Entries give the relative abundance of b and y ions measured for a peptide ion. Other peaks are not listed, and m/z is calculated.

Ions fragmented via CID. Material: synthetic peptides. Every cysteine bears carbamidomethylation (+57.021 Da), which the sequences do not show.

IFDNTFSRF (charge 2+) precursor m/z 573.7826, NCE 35
166.0863 4 y1
261.1598 32 b2
322.1874 9 y2
329.1714 1 y5++
376.1867 16 b3
386.1928 1 y6++
409.2194 24 y3
443.7063 1 y7++
490.2296 18 b4
491.2431 58 b8++
517.2405 12 y8++
556.2878 62 y4
591.2773 10 b5
657.3355 16 y5
738.3457 7 b6
771.3784 21 y6
825.3777 2 b7
886.4053 100 y7
981.4789 12 b8
1033.4738 10 y8

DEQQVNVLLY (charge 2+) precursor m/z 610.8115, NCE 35
182.0812 14 y1
245.0768 6 b2
295.1652 21 y2
373.1354 4 b3
408.2493 27 y3
501.1940 18 b4
507.3177 49 y4
600.2624 100 b5
621.3607 86 y5
714.3053 53 b6
720.4291 15 y6
813.3737 51 b7
848.4876 4 y7
926.4578 62 b8
976.5462 2 y8
1039.5419 67 b9
1105.5887 1 y9

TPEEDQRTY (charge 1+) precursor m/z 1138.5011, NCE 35
439.2299 3 y3
457.1929 1 b4
567.2885 100 y4
572.2198 1 b5
682.3155 13 y5
700.2784 1 b6
811.3581 20 y6
856.3795 6 b7
940.4007 16 y7
957.4272 5 b8
1037.4534 6 y8

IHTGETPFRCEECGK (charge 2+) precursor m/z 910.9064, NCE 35
352.1979 8 b3
364.1649 34 y3
368.6848 1 b7++
409.2194 7 b4
442.2191 4 b8++
493.2075 18 y4
520.2696 19 b9++
538.2620 10 b5
543.2288 4 y8++
622.2501 7 y5
639.3097 21 b6
642.2790 10 y10++
664.8062 13 b11++
706.8003 10 y11++
729.3275 5 b12++
735.3110 13 y12++
736.3624 2 b7
782.2808 71 y6
785.8348 48 y13++
809.3428 18 b13++
883.4308 29 b8
938.3818 8 y7
1039.5320 20 b9
1182.5031 100 y9
1283.5507 46 y10
1328.6052 32 b11
1412.5933 3 y11
1457.6478 49 b12
1469.6147 46 y12
1570.6625 43 y13
1674.7000 2 b14

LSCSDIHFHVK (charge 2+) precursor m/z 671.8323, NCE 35
201.1234 4 b2
246.1812 16 y2
334.1874 2 y5++
361.1540 5 b3
383.2401 29 y3
407.1816 1 b7++
448.1860 6 b4
448.2429 6 y7++
530.3085 56 y4
549.2453 18 b9++
563.2130 40 b5
571.7742 100 y9++
598.7795 29 b10++
615.2902 73 y10++
667.3674 1 y5
676.2971 1 b6
780.4515 40 y6
813.3560 36 b7
895.4785 22 y7
960.4244 27 b8
982.5105 35 y8
1097.4833 24 b9
1142.5411 14 y9
1196.5518 23 b10
1229.5731 3 y10

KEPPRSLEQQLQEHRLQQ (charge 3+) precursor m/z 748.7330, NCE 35
258.1448 3 b2
275.1350 1 y2
341.1932 4 y5++
348.1954 1 b6++
355.1976 2 b3
388.2191 2 y3
452.2504 2 b4
469.2587 4 b8++
526.2858 3 y8++
533.2880 4 b9++
544.3202 7 y4
590.3151 2 y9++
597.3173 7 b10++
608.3515 2 b5
653.8593 9 b11++
654.3444 9 y10++
681.3791 14 y5
717.8886 11 b12++
718.8657 10 y11++
775.4077 1 y12++
782.4099 6 b13++
808.4676 2 b7
810.4217 10 y6
818.9237 1 y13++
850.9394 6 b14++
896.9742 3 y14++
928.9899 7 b15++
937.5101 5 b8
938.4802 12 y7
945.5007 5 y15++
985.5320 29 b16++
994.0270 100 y16++
1049.5613 30 b17++
1051.5643 6 y8
1058.5483 16 y17++
1065.5687 3 b9
1179.6229 1 y9
1193.6273 1 b10
1306.7114 2 b11
1307.6815 1 y10
1434.7699 1 b12
1436.7241 1 y11
1563.8125 1 b13
1700.8715 1 b14

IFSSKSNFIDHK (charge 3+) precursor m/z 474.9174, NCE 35
147.1128 1 y1
200.1030 1 y3++
256.6450 1 y4++
261.1598 18 b2
282.1630 1 b5++
284.1717 11 y2
325.6790 1 b6++
330.1792 1 y5++
348.1918 1 b3
387.2007 1 y6++
399.1987 3 y3
430.7167 1 y7++
435.2238 1 b4
456.2347 4 b8++
494.7642 1 y8++
512.2827 3 y4
538.2802 3 y9++
563.3188 1 b5
570.2902 8 b10++
581.7962 100 y10++
638.8196 3 b11++
650.3508 1 b6
655.3304 44 y11++
659.3511 1 y5
764.3937 1 b7
773.3940 1 y6
860.4261 1 y7
911.4622 1 b8
1139.5731 1 b10

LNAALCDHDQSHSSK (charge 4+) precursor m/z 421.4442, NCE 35
147.1128 1 y1
153.4168 1 y4+++
225.1136 1 y6+++
228.1343 10 b2
234.1448 1 y2
263.4560 1 y7+++
273.1375 1 y5++
299.1714 3 b3
309.1423 1 y8+++
321.1768 1 y3
337.1668 1 y6++
347.4846 1 y9+++
370.2085 1 b4
394.6803 2 y7++
438.5228 51 y11+++
448.2082 1 b8++
454.8667 1 b12+++
458.2358 1 y4
462.2018 11 y12+++
483.2926 1 b5
485.8809 100 y13+++
505.7216 1 b9++
512.8881 8 b14+++
520.7232 3 y9++
523.8952 17 y14+++
545.2678 1 y5
569.7509 1 b10++
600.7385 11 y10++
613.2670 1 b11++
643.3232 2 b6
657.2806 20 y11++
673.3264 1 y6
692.7991 11 y12++
725.3124 1 b13++
728.3177 1 y13++
758.3502 1 b7
785.3392 1 y14++
788.3533 1 y7
925.4122 1 y8
1040.4392 1 y9
1200.4698 1 y10